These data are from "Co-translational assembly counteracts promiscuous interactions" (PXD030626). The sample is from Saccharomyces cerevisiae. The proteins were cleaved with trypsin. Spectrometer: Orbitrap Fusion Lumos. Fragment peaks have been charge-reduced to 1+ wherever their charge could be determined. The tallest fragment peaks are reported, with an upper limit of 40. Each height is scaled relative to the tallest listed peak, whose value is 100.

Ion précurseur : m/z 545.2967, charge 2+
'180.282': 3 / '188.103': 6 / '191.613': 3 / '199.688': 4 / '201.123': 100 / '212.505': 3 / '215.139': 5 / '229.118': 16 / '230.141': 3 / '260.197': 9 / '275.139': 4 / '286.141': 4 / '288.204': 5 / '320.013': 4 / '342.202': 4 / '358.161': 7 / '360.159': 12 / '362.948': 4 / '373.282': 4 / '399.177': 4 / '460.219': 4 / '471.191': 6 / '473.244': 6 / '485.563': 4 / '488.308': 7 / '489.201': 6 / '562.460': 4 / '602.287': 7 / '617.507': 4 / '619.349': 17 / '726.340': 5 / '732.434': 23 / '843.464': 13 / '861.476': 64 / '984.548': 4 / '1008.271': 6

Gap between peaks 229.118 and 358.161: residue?
The two peaks differ by 129.043; this matches glutamate (E), residue mass 129.043.

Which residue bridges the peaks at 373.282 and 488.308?
A gap of 115.026 fits aspartate (D), residue mass 115.027.

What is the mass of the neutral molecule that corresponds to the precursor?
1088.579 Da, obtained as 2 × (m/z − 1.00728).

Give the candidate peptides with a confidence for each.
1. DIELMDLLK (confidence 99%)

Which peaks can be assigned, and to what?
y2 260.197 | y3 373.282 | y4 488.308 | y5 619.349 | y6 732.434 | y7 861.476 | b2 229.118 | b3 358.161 | b5 602.287 | y7-H2O 843.464 | a2 201.123 | int. DLL 342.202 | int. LMD 360.159 | int. LMDL 473.244 | int. ELMD 489.201

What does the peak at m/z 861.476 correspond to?
Peak m/z 861.476 -> y7: the last 7 residues (ELMDLLK), charge 1+.